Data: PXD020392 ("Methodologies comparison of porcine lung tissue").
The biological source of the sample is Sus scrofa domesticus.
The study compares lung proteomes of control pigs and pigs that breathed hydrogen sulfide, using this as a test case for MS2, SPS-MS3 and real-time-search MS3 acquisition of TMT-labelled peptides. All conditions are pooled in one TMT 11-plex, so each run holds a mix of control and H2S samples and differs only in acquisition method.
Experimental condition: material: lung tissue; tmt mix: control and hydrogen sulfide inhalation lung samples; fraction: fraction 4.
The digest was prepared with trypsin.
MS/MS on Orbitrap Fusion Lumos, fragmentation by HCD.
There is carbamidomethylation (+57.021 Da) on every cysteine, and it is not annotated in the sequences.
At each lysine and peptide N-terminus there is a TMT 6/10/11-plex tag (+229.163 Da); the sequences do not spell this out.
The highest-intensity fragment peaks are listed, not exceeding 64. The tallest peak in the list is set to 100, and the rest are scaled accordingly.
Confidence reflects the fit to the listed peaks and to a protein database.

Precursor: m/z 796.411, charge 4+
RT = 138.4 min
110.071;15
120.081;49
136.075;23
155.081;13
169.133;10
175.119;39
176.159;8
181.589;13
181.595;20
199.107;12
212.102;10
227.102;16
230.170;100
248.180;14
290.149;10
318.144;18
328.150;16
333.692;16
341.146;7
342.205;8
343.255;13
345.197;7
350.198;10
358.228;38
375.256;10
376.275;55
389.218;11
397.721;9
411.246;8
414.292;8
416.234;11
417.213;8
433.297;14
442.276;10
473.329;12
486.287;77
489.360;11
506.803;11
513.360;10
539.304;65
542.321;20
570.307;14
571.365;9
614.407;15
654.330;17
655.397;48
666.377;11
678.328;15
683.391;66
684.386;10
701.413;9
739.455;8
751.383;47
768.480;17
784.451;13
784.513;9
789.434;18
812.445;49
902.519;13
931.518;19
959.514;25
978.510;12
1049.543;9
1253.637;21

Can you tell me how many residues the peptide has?
The peptide is 26 residues long.

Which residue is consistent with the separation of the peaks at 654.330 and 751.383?
Subtraction gives 97.053, which matches the residue mass of proline (P) (97.053).

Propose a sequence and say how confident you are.
QQPTQFINPETPGYVGFANLPN(+0.98)QVHR [0.99]

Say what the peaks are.
110.071 is immonium H, 120.081 is immonium F, 136.075 is immonium Y, 175.119 is y(1), 230.170 is tag ion, 318.144 is internal PGY, 328.150 is internal PET, 341.146 is internal NPE, 358.228 is b(1), 389.218 is internal QFI, 411.246 is y(3), 417.213 is internal PGYV, 486.287 is b(2), 539.304 is y(4), 654.330 is y(5), 666.377 is b(4)-18, 684.386 is b(4), 751.383 is y(6), 784.451 is a(5), 812.445 is b(5), 931.518 is a(6), 959.514 is b(6), 978.510 is y(8), 1049.543 is y(9), 1253.637 is y(11)